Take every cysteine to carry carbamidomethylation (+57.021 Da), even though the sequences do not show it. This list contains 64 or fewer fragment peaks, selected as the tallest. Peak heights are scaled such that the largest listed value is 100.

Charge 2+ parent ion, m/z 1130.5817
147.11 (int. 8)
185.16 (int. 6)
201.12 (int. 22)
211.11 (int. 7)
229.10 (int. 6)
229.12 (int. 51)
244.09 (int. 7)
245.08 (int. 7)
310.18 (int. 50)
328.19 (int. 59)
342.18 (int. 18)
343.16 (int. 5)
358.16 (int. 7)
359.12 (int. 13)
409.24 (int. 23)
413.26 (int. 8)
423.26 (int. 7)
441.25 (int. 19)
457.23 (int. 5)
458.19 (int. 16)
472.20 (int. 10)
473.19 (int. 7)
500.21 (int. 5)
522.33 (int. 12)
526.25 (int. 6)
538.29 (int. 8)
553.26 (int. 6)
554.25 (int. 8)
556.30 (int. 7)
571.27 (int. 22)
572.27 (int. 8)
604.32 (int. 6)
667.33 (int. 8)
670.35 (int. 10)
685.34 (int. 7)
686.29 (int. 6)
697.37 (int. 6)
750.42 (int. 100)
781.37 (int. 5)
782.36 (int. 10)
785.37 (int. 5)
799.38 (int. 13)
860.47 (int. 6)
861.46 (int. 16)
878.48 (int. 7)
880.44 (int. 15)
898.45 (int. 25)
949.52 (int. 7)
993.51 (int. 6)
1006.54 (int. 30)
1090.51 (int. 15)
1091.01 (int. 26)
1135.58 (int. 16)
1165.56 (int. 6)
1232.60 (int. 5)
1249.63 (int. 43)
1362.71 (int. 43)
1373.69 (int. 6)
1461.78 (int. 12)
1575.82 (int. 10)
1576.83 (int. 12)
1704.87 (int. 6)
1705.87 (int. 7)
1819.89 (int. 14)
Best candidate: EVVIDENVINEGAQPMLVYK
Confidence in the match: confident
Modified residues: none
Precursor mass error: +1.4 ppm
Cleavages seen: 17 of 19
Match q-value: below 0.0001
Observed mass: 2259.149 Da
Order taken from the database: E1-V2, P15-M16
Annotation:
y1: 147.11
a2: 201.12
b2-18: 211.11
internal PM: 229.10
b2: 229.12
internal EN: 244.09
internal DE: 245.08
y2: 310.18
b3: 328.19
internal PML: 342.18
internal IDE: 358.16
internal DEN: 359.12
y3: 409.24
b4-18: 423.26
internal PMLV: 441.25
internal VIDE: 457.23
internal DENV: 458.19
internal IDEN: 472.20
y4: 522.33
b5-18: 538.29
b5: 556.30
internal PMLVY: 604.32
b6-18: 667.33
b6: 685.34
y6: 750.42
b7-18: 781.37
b7-17: 782.36
b7: 799.38
y7-17: 861.46
y7: 878.48
b8-18: 880.44
b8: 898.45
y8: 949.52
y9: 1006.54
y10: 1135.58
y11-17: 1232.60
y11: 1249.63
y12: 1362.71
y13: 1461.78
y14: 1575.82
y14 iso1: 1576.83
y15: 1704.87
y15 iso1: 1705.87
y16: 1819.89

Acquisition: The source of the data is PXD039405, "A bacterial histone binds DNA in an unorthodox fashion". The study tests whether the histone-fold protein Bd0055 is an abundant chromatin component in the predatory bacterium Bdellovibrio bacteriovorus. Label-free proteomics was done on whole cell extracts of attack-phase cells and on sucrose-gradient fractions (soluble top fraction versus nucleoid fraction) to measure protein abundance and nucleoid enrichment. This deposit holds whole cell extract runs and top-fraction runs, each in duplicate. Sample details: organism: Bdellovibrio bacteriovorus; material: cells; extract: whole cell extract; method: Q Exactive, HCD, 120 min gradient. Protein cleavage by trypsin. For these spectra the fragmentation method was HCD.